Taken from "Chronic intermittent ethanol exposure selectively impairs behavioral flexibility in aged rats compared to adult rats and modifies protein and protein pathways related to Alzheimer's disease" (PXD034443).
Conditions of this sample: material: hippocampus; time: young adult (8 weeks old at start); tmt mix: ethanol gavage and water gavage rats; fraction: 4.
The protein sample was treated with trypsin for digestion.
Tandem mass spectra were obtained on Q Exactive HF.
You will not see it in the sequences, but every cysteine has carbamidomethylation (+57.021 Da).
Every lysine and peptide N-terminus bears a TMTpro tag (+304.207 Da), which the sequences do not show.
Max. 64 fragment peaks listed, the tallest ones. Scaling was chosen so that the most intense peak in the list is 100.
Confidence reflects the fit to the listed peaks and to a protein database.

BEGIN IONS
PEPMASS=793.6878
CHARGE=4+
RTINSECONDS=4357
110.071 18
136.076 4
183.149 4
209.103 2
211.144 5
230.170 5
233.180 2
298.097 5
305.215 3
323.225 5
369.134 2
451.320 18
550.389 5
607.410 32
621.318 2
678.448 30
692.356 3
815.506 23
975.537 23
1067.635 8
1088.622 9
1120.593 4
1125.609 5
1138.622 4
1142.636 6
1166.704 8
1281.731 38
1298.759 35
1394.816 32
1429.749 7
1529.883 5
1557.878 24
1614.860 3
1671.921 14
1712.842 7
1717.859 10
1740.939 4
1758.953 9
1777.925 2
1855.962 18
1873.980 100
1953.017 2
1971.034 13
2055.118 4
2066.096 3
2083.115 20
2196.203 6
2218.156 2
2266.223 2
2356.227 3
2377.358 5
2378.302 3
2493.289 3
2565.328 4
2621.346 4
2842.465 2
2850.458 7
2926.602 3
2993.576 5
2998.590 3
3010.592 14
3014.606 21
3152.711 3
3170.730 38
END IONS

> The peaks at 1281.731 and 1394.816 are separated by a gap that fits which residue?
Observed 113.085, residue mass 113.084, matched to leucine or isoleucine (L/I).

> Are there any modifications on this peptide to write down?
None to report.

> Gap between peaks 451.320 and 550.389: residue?
The difference is 99.069, which corresponds to valine (V), residue mass 99.068.

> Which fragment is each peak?
* 451.320 = y1 +K
* 550.389 = y2 +V
* 607.410 = y3 +G
* 678.448 = y4 +A
* 815.506 = y5 +H
* 975.537 = y6 +C
* 1088.622 = y7 +I
* 1298.759 = y9 +PL
* 1614.860 = y12 +NSD
* 1777.925 = y13 +Y
* 1067.635 = b4
* 1166.704 = b5 +V
* 1281.731 = b6 +D
* 1394.816 = b7 +L
* 1557.878 = b8 +Y
* 1671.921 = b9 +N
* 1758.953 = b10 +S
* 1873.980 = b11 +D
* 1971.034 = b12 +P
* 2565.328 = b17
* 1740.939 = b10-H2O
* 1855.962 = b11-H2O
* 1953.017 = b12-H2O
* 2066.096 = b13-H2O
* 1529.883 = a8
* 183.149 = internal PL-CO
* 209.103 = internal HA
* 211.144 = internal PL
* 298.097 = internal CH
* 369.134 = internal CHA
* 621.318 = internal PLICH
* 692.356 = internal PLICHA
* 110.071 = imm. H
* 136.076 = imm. Y
* 305.215 = intact tag

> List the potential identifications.
NKSEVDLYNSDPLICHAGVK (confidence 99%)

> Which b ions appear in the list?
b4, b5, b6, b7, b8, b9, b10, b11, b12 and b17.

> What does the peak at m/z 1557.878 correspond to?
m/z 1557.878: b8, the first 8 residues (NKSEVDLY), charge 1+.

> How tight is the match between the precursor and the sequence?
Theory gives m/z 793.6877; the error is then +0.2 ppm.